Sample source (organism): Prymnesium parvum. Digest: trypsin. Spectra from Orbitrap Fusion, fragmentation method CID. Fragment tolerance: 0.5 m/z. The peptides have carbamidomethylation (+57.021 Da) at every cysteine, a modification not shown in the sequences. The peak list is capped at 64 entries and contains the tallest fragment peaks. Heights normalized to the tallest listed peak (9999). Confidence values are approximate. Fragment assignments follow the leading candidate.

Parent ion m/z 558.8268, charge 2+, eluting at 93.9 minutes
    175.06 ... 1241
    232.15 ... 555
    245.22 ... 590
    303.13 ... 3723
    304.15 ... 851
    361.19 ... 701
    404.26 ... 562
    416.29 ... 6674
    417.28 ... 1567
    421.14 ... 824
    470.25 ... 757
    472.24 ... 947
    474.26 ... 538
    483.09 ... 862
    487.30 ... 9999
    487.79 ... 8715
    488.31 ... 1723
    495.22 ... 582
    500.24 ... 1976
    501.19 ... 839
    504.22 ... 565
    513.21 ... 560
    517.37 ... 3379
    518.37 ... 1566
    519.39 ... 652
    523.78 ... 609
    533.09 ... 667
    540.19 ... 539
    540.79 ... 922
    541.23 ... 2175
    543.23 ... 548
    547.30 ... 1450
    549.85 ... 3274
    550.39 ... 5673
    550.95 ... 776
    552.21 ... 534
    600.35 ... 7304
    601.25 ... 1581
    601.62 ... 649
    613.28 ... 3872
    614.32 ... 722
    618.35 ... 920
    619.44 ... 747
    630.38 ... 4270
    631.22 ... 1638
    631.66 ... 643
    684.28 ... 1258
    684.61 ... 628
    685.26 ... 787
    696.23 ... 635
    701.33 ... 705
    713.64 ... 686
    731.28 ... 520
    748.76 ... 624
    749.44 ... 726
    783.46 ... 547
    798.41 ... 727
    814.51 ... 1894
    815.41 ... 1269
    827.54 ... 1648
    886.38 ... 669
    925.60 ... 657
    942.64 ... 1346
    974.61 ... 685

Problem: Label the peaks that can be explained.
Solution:
y1+: 175.06
y2+: 303.13
y3+: 416.29
y4+: 487.30
y5+: 600.35
y7+: 827.54
y8+: 974.61
y8++: 487.79
b4+: 404.26
b5+: 517.37
b6+: 630.38
b7+: 701.33
b8+: 814.51
b9+: 942.64
y4-NH3+: 470.25
b5-NH3+: 500.24
b9-NH3+: 925.60
precursor-H2O++: 549.85
y3+ 13C: 417.28
b5-NH3+ 13C: 501.19
b5+ 13C: 518.37
y5+ 13C: 601.25
b6+ 13C: 631.22
b8+ 13C: 815.41

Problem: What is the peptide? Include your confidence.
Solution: AAFNLLALQR
How sure: 0.99

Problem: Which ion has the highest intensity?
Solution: m/z 487.30 = y4+; the last 4 residues (ALQR), charge 1+.